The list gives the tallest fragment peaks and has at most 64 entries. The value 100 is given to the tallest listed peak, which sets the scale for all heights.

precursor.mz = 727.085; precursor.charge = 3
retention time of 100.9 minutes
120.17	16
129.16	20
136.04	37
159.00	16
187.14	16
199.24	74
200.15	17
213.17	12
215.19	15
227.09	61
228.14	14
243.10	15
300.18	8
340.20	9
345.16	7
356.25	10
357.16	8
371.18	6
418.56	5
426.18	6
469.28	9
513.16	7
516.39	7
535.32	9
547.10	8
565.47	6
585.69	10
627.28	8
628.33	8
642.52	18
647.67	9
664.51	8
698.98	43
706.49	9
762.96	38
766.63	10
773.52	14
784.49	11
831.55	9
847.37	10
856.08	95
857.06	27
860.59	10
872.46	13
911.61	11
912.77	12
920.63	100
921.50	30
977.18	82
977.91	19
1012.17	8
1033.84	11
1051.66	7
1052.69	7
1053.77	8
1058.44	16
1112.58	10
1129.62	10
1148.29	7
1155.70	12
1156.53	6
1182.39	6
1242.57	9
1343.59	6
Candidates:
#1 LLIEWQLLTWVRPGEAVR (confidence 99%)
Modifications: none; Elemental formula: C103H163N27O25; Calculated mass: 2178.2313 Da; Cleavages seen: 11 of 17; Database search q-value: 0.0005
Peak identities: [(920.63, "y15++"), (856.08, "y14++"), (977.18, "y16++"), (199.24, "a2+"), (227.09, "b2+"), (698.98, "y12++"), (762.96, "y13++"), (642.52, "y11++"), (159.00, "immonium W"), (911.61, "y15-H2O++"), (784.49, "y7+"), (1033.84, "y17++"), (585.69, "y10++"), (469.28, "b4+"), (535.32, "y9++"), (340.20, "b3+"), (547.10, "b9-H2O++"), (1051.66, "y9-H2O+"), (345.16, "y3+"), (513.16, "y5-H2O+")]

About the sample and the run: Enzyme used for proteolysis: trypsin. Setup: Orbitrap Fusion, HCD. The fragment scans are low resolution (about ±0.5 m/z).